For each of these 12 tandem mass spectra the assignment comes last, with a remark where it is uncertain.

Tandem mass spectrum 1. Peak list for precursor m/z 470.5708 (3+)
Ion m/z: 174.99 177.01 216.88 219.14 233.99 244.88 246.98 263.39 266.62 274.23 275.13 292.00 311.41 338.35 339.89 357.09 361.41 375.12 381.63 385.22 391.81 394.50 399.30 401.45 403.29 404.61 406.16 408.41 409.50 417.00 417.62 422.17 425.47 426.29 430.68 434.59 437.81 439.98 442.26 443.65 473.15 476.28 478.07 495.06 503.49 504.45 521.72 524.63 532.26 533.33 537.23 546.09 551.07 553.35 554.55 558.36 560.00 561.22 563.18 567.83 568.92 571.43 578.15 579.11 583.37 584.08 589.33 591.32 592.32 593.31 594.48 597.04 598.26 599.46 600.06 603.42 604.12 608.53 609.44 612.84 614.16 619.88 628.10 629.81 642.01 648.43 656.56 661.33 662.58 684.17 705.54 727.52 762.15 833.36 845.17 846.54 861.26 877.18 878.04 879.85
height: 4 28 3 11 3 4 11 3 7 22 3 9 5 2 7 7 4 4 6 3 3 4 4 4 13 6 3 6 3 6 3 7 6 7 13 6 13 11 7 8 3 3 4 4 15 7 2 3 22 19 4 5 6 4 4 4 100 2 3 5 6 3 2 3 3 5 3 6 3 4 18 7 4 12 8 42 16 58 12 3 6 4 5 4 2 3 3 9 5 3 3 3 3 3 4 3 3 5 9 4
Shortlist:
1. [Carbamidomethyl]-FSLKDTEEEVR	85%
PTMs: carbamidomethylation on the N-terminus | Monoisotopic mass: 1408.6834 Da | Mass error: +5.1 ppm | Share of listed intensity explained: 33% | Bond coverage: 8 of 10 | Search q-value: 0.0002 | Precursor neutral mass: 1408.691 Da
Interpreted peaks: 274.23 (y(2)) | 292.00 (b(2)) | 403.29 (y(3)) | 439.98 (b(7)^2) | 503.49 (y(8)^2) | 532.26 (y(4)) | 560.00 (y(9)^2) | 594.48 (y(10)-H2O^2) | 603.42 (y(10)^2) | 648.43 (b(5)) | 661.33 (y(5))

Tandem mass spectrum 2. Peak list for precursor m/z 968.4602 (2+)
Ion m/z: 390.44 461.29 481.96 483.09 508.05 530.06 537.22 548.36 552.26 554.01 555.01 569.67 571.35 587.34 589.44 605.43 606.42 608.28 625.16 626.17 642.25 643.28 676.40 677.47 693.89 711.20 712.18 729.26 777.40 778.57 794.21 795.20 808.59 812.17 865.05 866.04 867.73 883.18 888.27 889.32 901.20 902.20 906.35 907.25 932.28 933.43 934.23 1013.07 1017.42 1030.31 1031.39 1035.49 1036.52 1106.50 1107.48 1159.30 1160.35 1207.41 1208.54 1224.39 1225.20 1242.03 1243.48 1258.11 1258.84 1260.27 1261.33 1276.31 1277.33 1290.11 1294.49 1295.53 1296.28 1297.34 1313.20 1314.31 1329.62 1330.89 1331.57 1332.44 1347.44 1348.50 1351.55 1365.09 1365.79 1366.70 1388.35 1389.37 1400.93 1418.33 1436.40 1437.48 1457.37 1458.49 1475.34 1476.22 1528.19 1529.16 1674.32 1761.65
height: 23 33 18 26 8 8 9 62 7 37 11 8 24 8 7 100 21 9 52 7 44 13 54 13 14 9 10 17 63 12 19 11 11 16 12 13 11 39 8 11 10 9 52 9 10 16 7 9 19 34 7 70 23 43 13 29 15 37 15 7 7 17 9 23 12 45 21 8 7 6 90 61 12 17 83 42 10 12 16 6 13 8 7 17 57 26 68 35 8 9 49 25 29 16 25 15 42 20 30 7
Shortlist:
1. [Carbamidomethyl]-AGNSLAASTAEETAGSAQSR	60%
Precursor neutral mass: 1934.906 Da
Interpreted peaks: 461.29 (y(4)) | 483.09 (b(5)-NH3) | 530.06 (y(5)-H2O) | 548.36 (y(5)) | 571.35 (b(6)) | 605.43 (y(6)) | 606.42 (y(6) M+1) | 625.16 (b(7)-NH3) | 626.17 (b(7)-NH3 M+1) | 642.25 (b(7)) | 643.28 (b(7) M+1) | 676.40 (y(7)) | 677.47 (y(7) M+1) | 711.20 (b(8)-H2O) | 712.18 (b(8)-NH3) | 729.26 (b(8)) | 777.40 (y(8)) | 778.57 (y(8) M+1) | 888.27 (y(9)-H2O) | 889.32 (y(9)-NH3) | 901.20 (b(10)) | 906.35 (y(9)) | 907.25 (y(9) M+1) | 1017.42 (y(10)-H2O) | 1030.31 (b(11)) | 1031.39 (b(11) M+1) | 1035.49 (y(10)) | 1036.52 (y(10) M+1) | 1106.50 (y(11)) | 1107.48 (y(11) M+1) | 1159.30 (b(12)) | 1160.35 (b(12) M+1) | 1207.41 (y(12)) | 1208.54 (y(12) M+1) | 1243.48 (b(13)-NH3) | 1260.27 (b(13)) | 1261.33 (b(13) M+1) | 1294.49 (y(13)) | 1295.53 (y(13) M+1) | 1331.57 (b(14)) | 1332.44 (b(14) M+1) | 1365.79 (y(14)) | 1366.70 (y(14) M+1) | 1388.35 (b(15)) | 1389.37 (b(15) M+1) | 1436.40 (y(15)) | 1437.48 (y(15) M+1) | 1761.65 (b(19))

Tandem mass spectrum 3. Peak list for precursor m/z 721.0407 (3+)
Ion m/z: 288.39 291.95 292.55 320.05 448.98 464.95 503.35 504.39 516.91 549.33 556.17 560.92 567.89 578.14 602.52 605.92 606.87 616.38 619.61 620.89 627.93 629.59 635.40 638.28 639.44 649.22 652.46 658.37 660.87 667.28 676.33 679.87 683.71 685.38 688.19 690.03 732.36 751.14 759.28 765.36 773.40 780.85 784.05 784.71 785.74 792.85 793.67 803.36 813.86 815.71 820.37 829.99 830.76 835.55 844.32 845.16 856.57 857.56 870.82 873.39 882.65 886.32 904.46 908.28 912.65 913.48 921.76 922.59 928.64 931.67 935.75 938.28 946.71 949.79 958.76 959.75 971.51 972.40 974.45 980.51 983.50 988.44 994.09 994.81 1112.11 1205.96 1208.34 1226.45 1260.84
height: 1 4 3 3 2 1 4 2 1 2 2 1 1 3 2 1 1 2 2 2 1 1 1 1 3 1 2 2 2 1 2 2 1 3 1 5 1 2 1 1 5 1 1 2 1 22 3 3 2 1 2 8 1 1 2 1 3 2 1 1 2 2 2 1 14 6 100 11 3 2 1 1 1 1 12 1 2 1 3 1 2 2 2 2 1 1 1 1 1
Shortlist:
1. [Carbamidomethyl]-YVEEPRTQLEENISQLR	70%
Precursor neutral mass: 2160.100 Da
Interpreted peaks: 291.95 (a(2)) | 320.05 (b(2)) | 503.35 (y(4)) | 504.39 (y(4) M+1) | 578.14 (b(4)) | 616.38 (y(5)) | 773.40 (b(12)^2) | 792.85 (y(13)^2) | 803.36 (a(6)) | 829.99 (b(13)^2) | 912.65 (y(15)-H2O^2) | 921.76 (y(15)^2)

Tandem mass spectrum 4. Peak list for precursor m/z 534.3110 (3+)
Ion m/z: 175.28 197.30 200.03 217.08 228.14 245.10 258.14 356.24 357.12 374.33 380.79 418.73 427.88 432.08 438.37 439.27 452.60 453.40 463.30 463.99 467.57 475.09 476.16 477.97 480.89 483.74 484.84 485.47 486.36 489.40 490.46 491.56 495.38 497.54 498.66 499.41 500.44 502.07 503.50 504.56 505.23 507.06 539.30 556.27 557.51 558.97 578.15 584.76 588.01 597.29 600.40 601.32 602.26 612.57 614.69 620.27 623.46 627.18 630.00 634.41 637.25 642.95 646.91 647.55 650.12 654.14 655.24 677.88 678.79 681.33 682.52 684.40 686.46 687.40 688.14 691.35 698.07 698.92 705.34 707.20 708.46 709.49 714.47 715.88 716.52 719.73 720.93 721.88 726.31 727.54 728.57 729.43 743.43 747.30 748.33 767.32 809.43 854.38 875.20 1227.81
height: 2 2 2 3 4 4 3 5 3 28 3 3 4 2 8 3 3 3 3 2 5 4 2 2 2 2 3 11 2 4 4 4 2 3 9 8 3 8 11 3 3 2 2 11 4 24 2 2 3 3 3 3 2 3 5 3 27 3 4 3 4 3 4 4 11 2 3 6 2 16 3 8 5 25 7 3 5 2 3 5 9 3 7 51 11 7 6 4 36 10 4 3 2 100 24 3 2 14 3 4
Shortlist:
1. [Carbamidomethyl]-LGKEAGLKPFEQVK	85%
PTMs: carbamidomethylation on the N-terminus | Monoisotopic mass: 1599.8984 Da | Mass error: +7.9 ppm | Share of listed intensity explained: 54% | Bond coverage: 9 of 13 | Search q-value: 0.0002 | Precursor neutral mass: 1599.911 Da
Interpreted peaks: 200.03 (a(2)) | 374.33 (y(3) or y(6)^2) | 438.37 (y(7)^2) | 503.50 (y(4)) | 504.56 (y(4) M+1) | 556.27 (b(5)) | 558.97 (y(10)^2) | 623.46 (y(11)^2) | 650.12 (y(5)) | 687.40 (y(12)^2) | 708.46 (b(7)-H2O) | 709.49 (b(7)-H2O M+1) | 715.88 (y(13)^2) | 726.31 (b(7)) | 747.30 (y(6)) | 748.33 (y(6) M+1) | 854.38 (b(8))

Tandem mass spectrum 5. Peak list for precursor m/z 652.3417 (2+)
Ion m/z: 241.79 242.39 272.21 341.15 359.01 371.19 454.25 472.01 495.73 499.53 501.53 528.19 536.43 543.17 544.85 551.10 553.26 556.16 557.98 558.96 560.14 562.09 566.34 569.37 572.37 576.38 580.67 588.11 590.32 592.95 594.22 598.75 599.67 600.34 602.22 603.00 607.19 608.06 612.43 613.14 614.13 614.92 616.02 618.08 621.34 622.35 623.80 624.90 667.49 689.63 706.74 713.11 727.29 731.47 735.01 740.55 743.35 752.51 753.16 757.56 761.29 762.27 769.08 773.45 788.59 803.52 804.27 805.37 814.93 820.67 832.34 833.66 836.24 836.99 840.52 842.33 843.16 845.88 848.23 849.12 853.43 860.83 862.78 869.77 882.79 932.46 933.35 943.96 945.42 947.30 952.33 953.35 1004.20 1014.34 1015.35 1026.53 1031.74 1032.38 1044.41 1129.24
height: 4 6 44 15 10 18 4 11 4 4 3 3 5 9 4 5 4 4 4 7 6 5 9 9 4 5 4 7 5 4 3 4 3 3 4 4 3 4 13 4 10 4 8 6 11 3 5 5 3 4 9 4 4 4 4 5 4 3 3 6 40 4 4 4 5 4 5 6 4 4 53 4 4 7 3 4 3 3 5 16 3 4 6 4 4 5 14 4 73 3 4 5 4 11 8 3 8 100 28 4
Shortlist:
1. [Carbamidomethyl]-TTVLAM[Oxidation]DQVPR	65%
Precursor neutral mass: 1302.669 Da
Interpreted peaks: 272.21 (y(2)) | 341.15 (b(3)-H2O) | 359.01 (b(3)) | 371.19 (y(3)) | 454.25 (b(4)-H2O) | 472.01 (b(4)) | 543.17 (b(5)) | 614.13 (y(5)) | 743.35 (y(6)-H2O) | 761.29 (y(6)) | 762.27 (y(6) M+1) | 805.37 (b(7)) | 832.34 (y(7)) | 933.35 (b(8)) | 945.42 (y(8)) | 1014.34 (b(9)-H2O) | 1026.53 (y(9)-H2O) | 1032.38 (b(9)) | 1044.41 (y(9))

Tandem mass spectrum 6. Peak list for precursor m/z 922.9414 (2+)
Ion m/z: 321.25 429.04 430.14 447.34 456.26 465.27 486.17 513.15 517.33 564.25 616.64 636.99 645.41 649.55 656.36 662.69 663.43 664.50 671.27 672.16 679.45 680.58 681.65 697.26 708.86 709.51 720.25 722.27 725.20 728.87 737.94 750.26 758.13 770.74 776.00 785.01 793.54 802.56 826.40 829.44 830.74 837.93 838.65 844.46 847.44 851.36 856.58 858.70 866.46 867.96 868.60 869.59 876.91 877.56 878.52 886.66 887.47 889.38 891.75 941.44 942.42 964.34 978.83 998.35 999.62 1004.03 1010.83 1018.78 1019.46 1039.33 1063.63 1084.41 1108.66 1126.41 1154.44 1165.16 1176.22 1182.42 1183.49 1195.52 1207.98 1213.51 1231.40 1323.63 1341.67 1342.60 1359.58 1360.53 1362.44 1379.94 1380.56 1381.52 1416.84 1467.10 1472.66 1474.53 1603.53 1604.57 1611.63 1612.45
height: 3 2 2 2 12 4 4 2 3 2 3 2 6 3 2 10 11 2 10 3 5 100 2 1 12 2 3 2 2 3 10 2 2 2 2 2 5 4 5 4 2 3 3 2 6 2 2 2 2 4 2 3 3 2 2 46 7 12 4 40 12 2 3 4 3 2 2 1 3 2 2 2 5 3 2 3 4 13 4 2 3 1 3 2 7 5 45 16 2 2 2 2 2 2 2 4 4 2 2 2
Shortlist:
1. [Carbamidomethyl]-IAEDPSRDGPSPTSGSSK	70%
Precursor neutral mass: 1843.868 Da
Interpreted peaks: 321.25 (y(3)) | 465.27 (y(5)) | 486.17 (b(4)) | 645.41 (y(7)-H2O) | 663.43 (y(7)) | 664.50 (y(7) M+1) | 671.27 (y(14)-H2O^2) | 680.58 (y(14)^2) | 737.94 (y(15)^2) | 802.56 (y(16)^2) | 826.40 (b(7)) | 829.44 (y(9)-H2O) | 837.93 (y(17)^2) | 847.44 (y(9)) | 941.44 (b(8)) | 942.42 (b(8) M+1) | 998.35 (b(9)) | 1019.46 (y(11)) | 1182.42 (b(11)) | 1183.49 (b(11) M+1) | 1341.67 (y(14)-H2O) | 1359.58 (y(14)) | 1360.53 (y(14) M+1) | 1380.56 (b(13)) | 1381.52 (b(13) M+1) | 1611.63 (b(16)) | 1612.45 (b(16) M+1)

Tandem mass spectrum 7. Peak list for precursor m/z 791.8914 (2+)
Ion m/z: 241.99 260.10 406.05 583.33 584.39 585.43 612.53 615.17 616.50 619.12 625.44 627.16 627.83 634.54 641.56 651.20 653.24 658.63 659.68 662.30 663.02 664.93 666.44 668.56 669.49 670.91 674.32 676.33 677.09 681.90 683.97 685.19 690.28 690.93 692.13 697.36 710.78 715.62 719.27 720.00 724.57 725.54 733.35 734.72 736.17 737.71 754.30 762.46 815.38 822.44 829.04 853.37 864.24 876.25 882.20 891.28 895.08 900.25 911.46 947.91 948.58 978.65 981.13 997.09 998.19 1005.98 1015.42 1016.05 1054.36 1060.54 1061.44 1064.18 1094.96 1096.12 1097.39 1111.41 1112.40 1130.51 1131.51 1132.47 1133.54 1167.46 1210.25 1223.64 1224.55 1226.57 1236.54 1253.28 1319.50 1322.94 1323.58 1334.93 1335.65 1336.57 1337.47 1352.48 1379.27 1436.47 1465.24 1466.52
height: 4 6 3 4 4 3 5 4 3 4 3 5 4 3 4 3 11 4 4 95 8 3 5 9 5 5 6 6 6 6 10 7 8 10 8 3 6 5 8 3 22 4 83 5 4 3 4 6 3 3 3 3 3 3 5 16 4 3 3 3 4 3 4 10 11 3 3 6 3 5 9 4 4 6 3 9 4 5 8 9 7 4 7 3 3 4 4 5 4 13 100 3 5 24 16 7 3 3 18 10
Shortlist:
1. [Carbamidomethyl]-SDPDGYEFLEILK	85%
PTMs: carbamidomethylation on the N-terminus | Monoisotopic mass: 1581.7563 Da | Mass error: +7.6 ppm | Share of listed intensity explained: 31% | Bond coverage: 8 of 12 | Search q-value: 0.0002 | Precursor neutral mass: 1581.768 Da
Interpreted peaks: 615.17 (y(5)) | 653.24 (y(11)-H2O^2) | 662.30 (y(11)^2) | 762.46 (y(6)) | 891.28 (y(7)) | 1111.41 (y(9)) | 1112.40 (y(9) M+1) | 1210.25 (b(10)) | 1226.57 (y(10)) | 1323.58 (y(11)) | 1436.47 (b(12))

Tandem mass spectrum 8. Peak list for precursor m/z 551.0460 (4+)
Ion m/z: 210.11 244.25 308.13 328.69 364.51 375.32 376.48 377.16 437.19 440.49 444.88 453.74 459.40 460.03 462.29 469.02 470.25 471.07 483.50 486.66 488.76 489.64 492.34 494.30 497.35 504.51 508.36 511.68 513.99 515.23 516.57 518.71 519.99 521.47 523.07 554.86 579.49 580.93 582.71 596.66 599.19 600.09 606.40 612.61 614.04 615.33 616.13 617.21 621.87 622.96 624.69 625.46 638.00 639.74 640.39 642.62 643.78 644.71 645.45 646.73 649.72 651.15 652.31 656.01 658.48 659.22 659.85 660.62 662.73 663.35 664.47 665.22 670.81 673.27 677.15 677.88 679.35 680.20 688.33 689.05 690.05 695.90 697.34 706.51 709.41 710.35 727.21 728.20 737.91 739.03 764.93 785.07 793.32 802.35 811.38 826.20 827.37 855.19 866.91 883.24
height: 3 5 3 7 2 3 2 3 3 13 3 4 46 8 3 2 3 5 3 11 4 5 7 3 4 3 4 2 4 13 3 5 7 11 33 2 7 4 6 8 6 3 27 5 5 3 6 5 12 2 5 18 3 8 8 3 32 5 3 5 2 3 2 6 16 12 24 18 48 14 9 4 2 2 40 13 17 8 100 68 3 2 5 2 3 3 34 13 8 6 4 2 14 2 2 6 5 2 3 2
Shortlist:
1. LPQFLQVPSNHEH[Carbamidomethyl]IEVTR	60%
2. LPQFLQVPSNH[Carbamidomethyl]EHIEVTR	25%
Precursor neutral mass: 2200.155 Da
Interpreted peaks (first sequence): 375.32 (y(3)) | 459.40 (y(11)^3) | 621.87 (y(15)^3) | 679.35 (y(11)-H2O^2) | 688.33 (y(11)^2) | 727.21 (b(6)) | 728.20 (b(6) M+1) | 737.91 (y(12)^2) | 811.38 (y(6))

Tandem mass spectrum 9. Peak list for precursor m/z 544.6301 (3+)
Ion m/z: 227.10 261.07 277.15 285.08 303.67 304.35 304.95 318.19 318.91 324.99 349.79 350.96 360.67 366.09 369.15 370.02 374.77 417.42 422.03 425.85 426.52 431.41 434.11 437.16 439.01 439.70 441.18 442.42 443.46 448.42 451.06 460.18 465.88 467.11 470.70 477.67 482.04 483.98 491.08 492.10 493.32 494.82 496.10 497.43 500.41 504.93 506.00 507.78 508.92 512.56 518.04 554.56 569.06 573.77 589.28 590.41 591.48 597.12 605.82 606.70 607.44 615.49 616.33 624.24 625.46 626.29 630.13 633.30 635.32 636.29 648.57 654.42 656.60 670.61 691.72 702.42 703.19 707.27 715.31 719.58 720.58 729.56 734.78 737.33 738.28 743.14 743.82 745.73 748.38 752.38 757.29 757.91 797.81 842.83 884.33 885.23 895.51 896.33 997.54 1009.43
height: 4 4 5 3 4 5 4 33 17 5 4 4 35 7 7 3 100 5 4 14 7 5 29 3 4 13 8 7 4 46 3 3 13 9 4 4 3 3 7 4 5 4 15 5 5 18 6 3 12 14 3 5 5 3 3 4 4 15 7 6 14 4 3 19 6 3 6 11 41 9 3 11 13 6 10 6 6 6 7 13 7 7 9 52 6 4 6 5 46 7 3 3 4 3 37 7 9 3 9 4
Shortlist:
1. [Carbamidomethyl]-HRAVNLFLQGYEK	50%
2. H[Carbamidomethyl]RAVNLFLQGYEK	25%
Precursor neutral mass: 1630.868 Da
Interpreted peaks (first sequence): 318.19 (b(5)^2) | 369.15 (y(6)^2) | 374.77 (b(6)^2) | 439.70 (b(7)-NH3^2 or b(7)-H2O^2) | 448.42 (b(7)^2) | 496.10 (y(4)) | 504.93 (b(8)^2) | 605.82 (y(10)^2) | 624.24 (y(5)) | 635.32 (b(5)) | 636.29 (b(5) M+1) | 719.58 (y(12)^2) | 734.78 (b(12)-NH3^2 or b(12)-H2O^2) | 737.33 (y(6)) | 738.28 (y(6) M+1) | 748.38 (b(6)) | 884.33 (y(7)) | 885.23 (y(7) M+1) | 895.51 (b(7)) | 896.33 (b(7) M+1) | 997.54 (y(8))

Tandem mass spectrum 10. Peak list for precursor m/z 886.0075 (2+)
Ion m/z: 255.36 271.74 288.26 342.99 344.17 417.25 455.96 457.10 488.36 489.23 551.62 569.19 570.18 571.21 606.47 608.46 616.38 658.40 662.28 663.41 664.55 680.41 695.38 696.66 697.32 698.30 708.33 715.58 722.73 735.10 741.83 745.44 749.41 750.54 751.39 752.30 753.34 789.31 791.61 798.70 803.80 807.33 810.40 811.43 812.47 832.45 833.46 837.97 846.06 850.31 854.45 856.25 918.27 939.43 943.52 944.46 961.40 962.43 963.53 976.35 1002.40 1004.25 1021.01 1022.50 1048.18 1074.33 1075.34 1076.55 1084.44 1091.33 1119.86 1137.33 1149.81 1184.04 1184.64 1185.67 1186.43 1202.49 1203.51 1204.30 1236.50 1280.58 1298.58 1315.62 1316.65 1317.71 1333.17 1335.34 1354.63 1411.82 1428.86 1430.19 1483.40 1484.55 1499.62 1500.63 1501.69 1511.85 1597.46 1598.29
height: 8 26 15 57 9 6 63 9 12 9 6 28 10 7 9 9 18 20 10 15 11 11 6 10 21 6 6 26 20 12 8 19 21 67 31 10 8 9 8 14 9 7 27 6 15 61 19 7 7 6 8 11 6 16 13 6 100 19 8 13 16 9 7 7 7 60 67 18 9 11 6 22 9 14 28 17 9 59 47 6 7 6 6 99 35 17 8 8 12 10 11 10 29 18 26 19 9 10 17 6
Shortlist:
1. [Carbamidomethyl]-TLAILQIESEKAELR	90%
PTMs: carbamidomethylation on the N-terminus | Monoisotopic mass: 1769.9887 Da | Mass error: +6.6 ppm | Share of listed intensity explained: 55% | Bond coverage: 12 of 14 | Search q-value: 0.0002 | Precursor neutral mass: 1770.000 Da
Interpreted peaks: 288.26 (y(2)) | 342.99 (b(3)) | 417.25 (y(3)) | 455.96 (b(4)) | 457.10 (b(4) M+1) | 488.36 (y(4)) | 569.19 (b(5)) | 570.18 (b(5) M+1) | 616.38 (y(5)) | 658.40 (y(11)^2) | 680.41 (b(6)-NH3) | 697.32 (b(6)) | 698.30 (b(6) M+1) | 745.44 (y(6)) | 750.54 (y(13)^2) | 810.40 (b(7)) | 811.43 (b(7) M+1) | 832.45 (y(7)) | 833.46 (y(7) M+1) | 939.43 (b(8)) | 961.40 (y(8)) | 962.43 (y(8) M+1) | 1074.33 (y(9)) | 1137.33 (b(10)-H2O) | 1202.49 (y(10)) | 1203.51 (y(10) M+1) | 1298.58 (y(11)-NH3) | 1315.62 (y(11)) | 1316.65 (y(11) M+1) | 1354.63 (b(12)) | 1428.86 (y(12)) | 1499.62 (y(13)) | 1500.63 (y(13) M+1)

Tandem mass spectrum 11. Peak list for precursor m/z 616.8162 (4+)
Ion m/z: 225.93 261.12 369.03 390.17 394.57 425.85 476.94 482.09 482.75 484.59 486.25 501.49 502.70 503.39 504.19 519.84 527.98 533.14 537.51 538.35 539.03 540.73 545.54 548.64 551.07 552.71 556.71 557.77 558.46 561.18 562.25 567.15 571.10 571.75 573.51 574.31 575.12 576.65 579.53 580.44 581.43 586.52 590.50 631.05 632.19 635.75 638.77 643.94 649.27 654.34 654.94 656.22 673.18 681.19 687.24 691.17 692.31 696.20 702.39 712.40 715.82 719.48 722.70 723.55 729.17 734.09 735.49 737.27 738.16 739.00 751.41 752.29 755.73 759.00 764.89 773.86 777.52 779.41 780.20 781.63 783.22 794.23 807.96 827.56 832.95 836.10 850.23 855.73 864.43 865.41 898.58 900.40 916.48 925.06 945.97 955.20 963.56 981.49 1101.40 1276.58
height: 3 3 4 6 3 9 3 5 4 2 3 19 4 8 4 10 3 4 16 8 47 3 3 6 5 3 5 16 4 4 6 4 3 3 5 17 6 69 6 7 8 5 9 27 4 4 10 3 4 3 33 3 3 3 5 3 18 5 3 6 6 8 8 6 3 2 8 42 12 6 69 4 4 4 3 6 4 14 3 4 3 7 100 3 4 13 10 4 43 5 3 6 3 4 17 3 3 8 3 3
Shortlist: unassigned
Precursor neutral mass: 2463.236 Da

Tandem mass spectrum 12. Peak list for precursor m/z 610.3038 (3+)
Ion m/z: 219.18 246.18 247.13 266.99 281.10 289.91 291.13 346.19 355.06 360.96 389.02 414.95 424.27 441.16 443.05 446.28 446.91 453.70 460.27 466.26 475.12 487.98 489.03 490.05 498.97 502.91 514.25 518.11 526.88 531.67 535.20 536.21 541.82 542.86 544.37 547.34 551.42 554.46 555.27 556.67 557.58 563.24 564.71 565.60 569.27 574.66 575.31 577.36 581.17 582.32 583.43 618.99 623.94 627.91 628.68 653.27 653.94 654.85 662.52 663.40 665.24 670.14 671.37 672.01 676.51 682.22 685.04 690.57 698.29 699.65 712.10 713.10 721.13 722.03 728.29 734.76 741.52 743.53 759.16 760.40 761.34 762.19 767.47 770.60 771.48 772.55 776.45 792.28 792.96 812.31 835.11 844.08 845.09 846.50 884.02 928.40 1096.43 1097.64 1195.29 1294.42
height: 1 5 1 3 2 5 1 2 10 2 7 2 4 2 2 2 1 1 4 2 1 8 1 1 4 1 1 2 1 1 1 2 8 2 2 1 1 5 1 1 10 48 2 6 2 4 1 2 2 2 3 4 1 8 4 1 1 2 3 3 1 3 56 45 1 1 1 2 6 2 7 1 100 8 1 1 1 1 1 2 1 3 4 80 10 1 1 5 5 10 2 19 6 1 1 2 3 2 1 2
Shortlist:
1. AAM[Oxidation]VVSEEDH[Carbamidomethyl]LKAEAR	70%
Precursor neutral mass: 1827.890 Da
Interpreted peaks: 246.18 (y(2)) | 289.91 (b(3)) | 389.02 (b(4)) | 446.28 (y(4)) | 487.98 (b(5)) | 489.03 (b(5) M+1) | 498.97 (y(8)^2) | 563.24 (y(9)^2) | 671.37 (y(11)^2) | 721.13 (y(12)^2) | 770.60 (y(13)^2) | 792.28 (b(14)^2) | 844.08 (y(14)^2)

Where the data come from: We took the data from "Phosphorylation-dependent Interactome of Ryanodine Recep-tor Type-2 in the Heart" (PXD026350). The sample was taken from Mus musculus. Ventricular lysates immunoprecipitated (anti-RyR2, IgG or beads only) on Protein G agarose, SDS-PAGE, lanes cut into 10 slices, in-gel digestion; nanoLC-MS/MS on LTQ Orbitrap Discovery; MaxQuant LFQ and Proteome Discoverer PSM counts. Sample conditions: material: heart ventricle lysate. Protease for the digest: trypsin. Peptides were fragmented with CID and the spectra were recorded on LTQ Orbitrap Discovery. MS2 resolution: low (0.5 m/z tolerance).